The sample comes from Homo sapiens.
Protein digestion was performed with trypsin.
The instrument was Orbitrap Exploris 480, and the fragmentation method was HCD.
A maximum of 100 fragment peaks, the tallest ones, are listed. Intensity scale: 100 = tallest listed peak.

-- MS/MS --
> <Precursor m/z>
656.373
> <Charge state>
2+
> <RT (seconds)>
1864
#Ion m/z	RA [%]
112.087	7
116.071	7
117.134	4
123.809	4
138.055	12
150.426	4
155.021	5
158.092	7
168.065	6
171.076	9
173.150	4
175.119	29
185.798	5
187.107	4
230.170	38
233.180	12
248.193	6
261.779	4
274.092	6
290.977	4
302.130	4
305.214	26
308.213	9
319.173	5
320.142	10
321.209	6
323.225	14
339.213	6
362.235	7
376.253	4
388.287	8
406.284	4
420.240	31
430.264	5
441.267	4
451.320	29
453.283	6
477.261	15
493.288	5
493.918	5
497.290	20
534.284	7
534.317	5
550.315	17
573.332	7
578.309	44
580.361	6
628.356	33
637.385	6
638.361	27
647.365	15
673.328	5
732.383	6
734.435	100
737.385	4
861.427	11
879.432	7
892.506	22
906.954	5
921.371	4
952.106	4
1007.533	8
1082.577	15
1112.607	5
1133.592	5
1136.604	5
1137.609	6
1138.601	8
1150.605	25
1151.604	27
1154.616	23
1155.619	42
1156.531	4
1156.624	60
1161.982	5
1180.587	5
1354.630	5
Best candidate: [TMTpro]-DGTPGEK[TMTpro]
Probability correct: 99%
PTMs: a TMTpro tag on the N-terminus and a TMTpro tag on K7; Formula: C44[13C]14H96N10[15N]4O19; Intensity explained: 34%; Backbone bonds with an ion: 6 of 6; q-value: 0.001; Species: Homo sapiens; Measured neutral mass: 1310.731 Da; Residues the ladder does not order: none
Peak labels: y4 734.435; b3 578.309; b1 420.240; y1 451.320; tag ion 305.214; y6 892.506; a3 550.315; b2 477.261; p-H2O^2 647.365; b6 861.427; y2 580.361; y3 637.385; b5 732.383